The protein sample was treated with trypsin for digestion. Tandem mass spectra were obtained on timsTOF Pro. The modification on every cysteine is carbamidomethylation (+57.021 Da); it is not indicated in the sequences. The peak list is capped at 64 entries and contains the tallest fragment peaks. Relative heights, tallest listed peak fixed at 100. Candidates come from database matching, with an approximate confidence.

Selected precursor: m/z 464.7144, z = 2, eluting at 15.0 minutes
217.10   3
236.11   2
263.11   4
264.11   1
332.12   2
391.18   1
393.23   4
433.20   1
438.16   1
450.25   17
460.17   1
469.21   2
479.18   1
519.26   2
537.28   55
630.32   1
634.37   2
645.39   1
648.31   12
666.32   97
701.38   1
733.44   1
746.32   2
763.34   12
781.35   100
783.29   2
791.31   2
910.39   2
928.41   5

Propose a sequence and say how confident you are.
#1 FDESGAFR | firm, 99%

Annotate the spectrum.
263.11  b2
391.18  y7^2
393.23  y3
450.25  y4
479.18  b4
519.26  y5-H2O
537.28  y5
648.31  y6-H2O
666.32  y6
763.34  y7-H2O
781.35  y7

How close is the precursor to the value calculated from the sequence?
Against the calculated m/z of 464.7116, the error is +6.0 ppm.